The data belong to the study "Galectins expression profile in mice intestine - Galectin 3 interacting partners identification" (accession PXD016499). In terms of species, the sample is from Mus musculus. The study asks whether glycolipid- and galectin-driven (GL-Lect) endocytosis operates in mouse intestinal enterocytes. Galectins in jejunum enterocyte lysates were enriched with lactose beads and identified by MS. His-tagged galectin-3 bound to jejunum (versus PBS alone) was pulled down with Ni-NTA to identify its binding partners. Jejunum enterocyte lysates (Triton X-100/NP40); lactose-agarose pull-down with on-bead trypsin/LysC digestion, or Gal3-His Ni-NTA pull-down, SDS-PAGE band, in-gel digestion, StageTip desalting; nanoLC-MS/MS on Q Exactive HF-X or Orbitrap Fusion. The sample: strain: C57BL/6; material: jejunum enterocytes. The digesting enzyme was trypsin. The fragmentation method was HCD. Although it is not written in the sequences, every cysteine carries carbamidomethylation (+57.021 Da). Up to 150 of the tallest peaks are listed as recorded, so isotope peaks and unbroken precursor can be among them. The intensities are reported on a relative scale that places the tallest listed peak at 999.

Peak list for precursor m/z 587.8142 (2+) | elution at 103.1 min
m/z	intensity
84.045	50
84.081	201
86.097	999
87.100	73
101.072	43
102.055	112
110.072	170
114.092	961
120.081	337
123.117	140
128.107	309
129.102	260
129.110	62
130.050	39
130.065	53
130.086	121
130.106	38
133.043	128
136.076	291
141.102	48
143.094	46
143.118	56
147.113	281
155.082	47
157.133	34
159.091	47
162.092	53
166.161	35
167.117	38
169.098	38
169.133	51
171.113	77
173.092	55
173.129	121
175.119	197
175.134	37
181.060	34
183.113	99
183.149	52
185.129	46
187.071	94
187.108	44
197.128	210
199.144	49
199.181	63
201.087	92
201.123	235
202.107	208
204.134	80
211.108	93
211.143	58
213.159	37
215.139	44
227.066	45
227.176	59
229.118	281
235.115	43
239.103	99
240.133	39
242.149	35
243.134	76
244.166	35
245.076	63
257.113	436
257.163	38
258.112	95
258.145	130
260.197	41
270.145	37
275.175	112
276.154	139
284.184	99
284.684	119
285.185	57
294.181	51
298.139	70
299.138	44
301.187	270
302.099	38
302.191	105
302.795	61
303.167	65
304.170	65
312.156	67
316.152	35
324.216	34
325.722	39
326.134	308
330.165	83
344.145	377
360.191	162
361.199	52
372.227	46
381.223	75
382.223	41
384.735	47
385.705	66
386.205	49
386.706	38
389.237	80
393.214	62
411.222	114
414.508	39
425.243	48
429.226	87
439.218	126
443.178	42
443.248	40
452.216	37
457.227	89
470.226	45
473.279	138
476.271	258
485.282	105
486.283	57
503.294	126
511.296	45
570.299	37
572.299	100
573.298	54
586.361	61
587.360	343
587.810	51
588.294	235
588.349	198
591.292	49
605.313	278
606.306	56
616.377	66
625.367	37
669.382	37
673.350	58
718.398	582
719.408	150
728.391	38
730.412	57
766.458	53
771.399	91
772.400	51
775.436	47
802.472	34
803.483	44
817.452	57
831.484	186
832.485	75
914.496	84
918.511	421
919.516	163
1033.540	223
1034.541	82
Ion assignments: 147.113 (y1), 276.154 (y2), 389.237 (y3), 476.271 (y4), 605.313 (y5), 718.398 (y6), 831.484 (y7), 918.511 (y8), 1033.540 (y9), 257.113 (b2), 344.145 (b3), 457.227 (b4), 129.102 (y1-H2O), 130.086 (y1-NH3), 258.145 (y2-H2O), 239.103 (b2-H2O), 326.134 (b3-H2O), 439.218 (b4-H2O), 114.092 (a1), 229.118 (a2), 316.152 (a3), 587.810 (parent 2+), 173.129 (internal SL-CO), 183.113 (internal SL-H2O), 199.181 (internal LL-CO), 201.123 (internal SL), 215.139 (internal LE-CO), 227.176 (internal LL), 243.134 (internal LE), 312.156 (internal LES-H2O), 330.165 (internal LES), 443.248 (internal SLLE), 84.045 (imm(E-H2O)), 84.081 (imm(K-NH3)), 86.097 (imm(L/I)), 102.055 (imm(E)), 87.100 (imm(L/I) 13C), 719.408 (y6 13C), 832.485 (y7 13C), 919.516 (y8 13C), 1034.541 (y9 13C)
Possible identities: {"(ac)-VDSLLESLEK": "probable, 85%", "none of these": "unlikely, 15%"}
Precursor error: +0.8 ppm | Matched intensity: 50% | Bond coverage: 9 of 9 | Species: Mus musculus | Precursor neutral mass: 1173.614 Da | Order not fixed by the main ion series: none